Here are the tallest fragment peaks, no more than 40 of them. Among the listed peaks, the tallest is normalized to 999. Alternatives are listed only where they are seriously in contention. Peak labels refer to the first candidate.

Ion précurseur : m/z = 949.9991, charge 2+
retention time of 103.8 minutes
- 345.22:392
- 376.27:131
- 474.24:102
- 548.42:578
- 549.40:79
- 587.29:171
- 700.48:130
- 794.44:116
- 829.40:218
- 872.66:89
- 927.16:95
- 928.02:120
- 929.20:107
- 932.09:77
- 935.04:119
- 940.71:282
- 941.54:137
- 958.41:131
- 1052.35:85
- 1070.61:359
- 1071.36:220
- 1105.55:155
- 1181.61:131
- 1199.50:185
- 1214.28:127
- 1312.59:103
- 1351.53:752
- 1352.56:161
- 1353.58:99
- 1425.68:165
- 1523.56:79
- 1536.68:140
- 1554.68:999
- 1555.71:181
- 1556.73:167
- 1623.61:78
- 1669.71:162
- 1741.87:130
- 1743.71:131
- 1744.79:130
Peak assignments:
376.27  y1 +K[TMT6plex]
548.42  y3 +TA
794.44  y5 +MD
1070.61  y7 +EF
1199.50  y8 +E
1312.59  y9 +L
1425.68  y10 +L
1554.68  y11 +E
345.22  b1 +[TMT6plex]-N[Deamidated]
474.24  b2 +E
587.29  b3 +L
700.48  b4 +L
829.40  b5 +E
958.41  b6 +E
1105.55  b7 +F
1351.53  b9 +MD
1523.56  b11 +TA
1181.61  y8-H2O
1536.68  y11-H2O
549.40  y3 iso1
1352.56  b9 iso1
1555.71  y11 iso1
Suggested sequence: [TMT6plex]-N[Deamidated]ELLEEFMDTAK[TMT6plex], probability 98%
Mods: a TMT 6/10/11-plex tag on the N-terminus, deamidation on N1 and a TMT 6/10/11-plex tag on K12
Molecular formula: C78[13C]8H137N15[15N]2O28S
Theoretical neutral mass: 1897.9749 Da
Error: +4.6 ppm
Explained intensity: 70%
Bonds covered: 9 of 11
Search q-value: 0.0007
Protein's organism: Mus musculus
Observed mass: 1897.984 Da
Order not fixed by the main ion series: M8-D9, T10-A11

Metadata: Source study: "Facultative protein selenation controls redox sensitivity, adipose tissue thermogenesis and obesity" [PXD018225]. The sample was obtained from Mus musculus. Digestion: trypsin. Acquisition details: instrument LTQ Orbitrap Velos, fragmentation CID. Fragment masses are of low resolution, good to about 0.5 m/z.